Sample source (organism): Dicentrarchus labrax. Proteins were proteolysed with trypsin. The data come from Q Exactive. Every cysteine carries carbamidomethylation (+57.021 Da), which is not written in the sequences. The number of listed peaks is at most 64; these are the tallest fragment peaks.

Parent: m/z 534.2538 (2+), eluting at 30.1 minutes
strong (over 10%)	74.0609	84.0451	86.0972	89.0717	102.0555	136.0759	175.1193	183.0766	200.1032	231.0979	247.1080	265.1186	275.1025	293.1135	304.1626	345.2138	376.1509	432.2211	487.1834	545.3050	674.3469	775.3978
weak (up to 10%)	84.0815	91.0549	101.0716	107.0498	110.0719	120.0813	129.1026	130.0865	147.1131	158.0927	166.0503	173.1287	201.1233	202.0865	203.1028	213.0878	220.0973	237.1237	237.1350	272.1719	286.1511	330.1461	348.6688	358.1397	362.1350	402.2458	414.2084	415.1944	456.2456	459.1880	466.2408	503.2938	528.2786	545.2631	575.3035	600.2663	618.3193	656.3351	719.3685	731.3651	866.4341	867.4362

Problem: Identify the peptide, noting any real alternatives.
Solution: {"EYTELQER": "99%"}

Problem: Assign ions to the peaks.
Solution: 74.0609 (Imm-T), 84.0451 (Imm-E-H2O), 86.0972 (Imm-L/I), 101.0716 (Imm-Q), 102.0555 (a1), 136.0759 (Imm-Y), 158.0927 (y1-NH3), 175.1193 (y1), 203.1028 (int TE-CO), 213.0878 (int TE-H2O), 231.0979 (int TE), 265.1186 (a2), 275.1025 (b2-H2O), 286.1511 (y2-H2O), 293.1135 (b2), 304.1626 (y2), 376.1509 (b3-H2O), 414.2084 (y3-H2O), 415.1944 (y3-NH3), 432.2211 (y3), 528.2786 (y4-NH3), 545.3050 (y4), 656.3351 (y5-H2O), 674.3469 (y5), 775.3978 (y6)